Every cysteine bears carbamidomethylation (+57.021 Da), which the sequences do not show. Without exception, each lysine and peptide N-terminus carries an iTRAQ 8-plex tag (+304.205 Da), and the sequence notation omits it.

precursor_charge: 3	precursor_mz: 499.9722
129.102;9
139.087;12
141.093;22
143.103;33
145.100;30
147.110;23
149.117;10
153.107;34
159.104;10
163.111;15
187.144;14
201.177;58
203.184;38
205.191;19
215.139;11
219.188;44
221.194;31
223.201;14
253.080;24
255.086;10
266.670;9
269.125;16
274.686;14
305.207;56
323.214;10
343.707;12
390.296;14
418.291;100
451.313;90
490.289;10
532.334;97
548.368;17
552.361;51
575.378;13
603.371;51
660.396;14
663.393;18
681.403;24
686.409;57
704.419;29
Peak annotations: 451.313 (y1), 552.361 (y2), 681.403 (y3), 418.291 (b1), 532.334 (b2), 603.371 (b3), 704.419 (b4), 663.393 (y3-H2O), 686.409 (b4-H2O), 390.296 (a1), 575.378 (a3), 187.144 (TL-CO internal), 215.139 (TL internal)
Best candidate: INATLETK
ID confidence: near certain
Mods: only the fixed ones; Calculated mass: 1496.9024 Da; Intensity explained: 49%; Measured neutral mass: 1496.895 Da; Residues the ladder does not order: none

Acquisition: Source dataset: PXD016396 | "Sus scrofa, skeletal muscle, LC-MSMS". The sample analysed here came from Sus scrofa domesticus. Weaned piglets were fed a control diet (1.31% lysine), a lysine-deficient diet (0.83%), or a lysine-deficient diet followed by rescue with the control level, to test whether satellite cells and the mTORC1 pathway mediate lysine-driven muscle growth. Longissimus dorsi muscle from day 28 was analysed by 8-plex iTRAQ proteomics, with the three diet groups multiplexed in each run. Conditions of this sample: run type: fraction series; strain: Duroc x Landrace x Large White crossbred; material: longissimus dorsi skeletal muscle; multiplexed diets: control (1.31% lysine), lysine deficiency (0.83% lysine), lysine rescue, pooled reference; fraction: 12. Proteins were digested with trypsin. The mass spectrometer used was Orbitrap Fusion, with HCD as the fragmentation method.